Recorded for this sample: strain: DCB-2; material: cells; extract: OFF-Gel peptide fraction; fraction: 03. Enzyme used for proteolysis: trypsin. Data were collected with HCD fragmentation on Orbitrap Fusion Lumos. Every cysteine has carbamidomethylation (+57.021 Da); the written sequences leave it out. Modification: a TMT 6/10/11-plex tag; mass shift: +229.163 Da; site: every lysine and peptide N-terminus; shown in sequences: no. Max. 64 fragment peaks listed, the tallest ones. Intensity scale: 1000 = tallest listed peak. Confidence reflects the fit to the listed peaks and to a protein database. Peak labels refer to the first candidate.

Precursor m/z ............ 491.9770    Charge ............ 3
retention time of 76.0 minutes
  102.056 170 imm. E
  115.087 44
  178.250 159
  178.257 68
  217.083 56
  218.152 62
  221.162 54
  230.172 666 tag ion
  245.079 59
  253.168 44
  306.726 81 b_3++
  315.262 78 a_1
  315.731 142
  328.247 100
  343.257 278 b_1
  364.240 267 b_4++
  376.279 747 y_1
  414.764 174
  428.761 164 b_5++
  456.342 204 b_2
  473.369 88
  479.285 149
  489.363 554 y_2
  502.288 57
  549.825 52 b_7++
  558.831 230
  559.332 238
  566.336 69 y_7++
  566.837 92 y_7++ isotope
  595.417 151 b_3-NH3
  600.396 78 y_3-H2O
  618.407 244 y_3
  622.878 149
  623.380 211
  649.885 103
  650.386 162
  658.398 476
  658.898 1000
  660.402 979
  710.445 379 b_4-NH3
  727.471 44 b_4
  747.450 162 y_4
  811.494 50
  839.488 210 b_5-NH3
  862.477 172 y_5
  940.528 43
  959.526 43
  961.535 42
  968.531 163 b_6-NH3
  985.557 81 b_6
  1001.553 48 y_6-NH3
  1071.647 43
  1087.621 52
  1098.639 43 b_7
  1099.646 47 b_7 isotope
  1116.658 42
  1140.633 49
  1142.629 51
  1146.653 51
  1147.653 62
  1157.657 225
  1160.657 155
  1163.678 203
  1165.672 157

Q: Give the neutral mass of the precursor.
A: It is 1472.909 Da, since (m/z − 1.00728) × 3 gives that value.

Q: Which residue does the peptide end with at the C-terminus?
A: Lysine (K).

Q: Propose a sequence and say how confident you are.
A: LLRDEELK
Probability: 99%

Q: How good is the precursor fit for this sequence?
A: Taking 491.9729 as the calculated m/z, the error equals +8.4 ppm.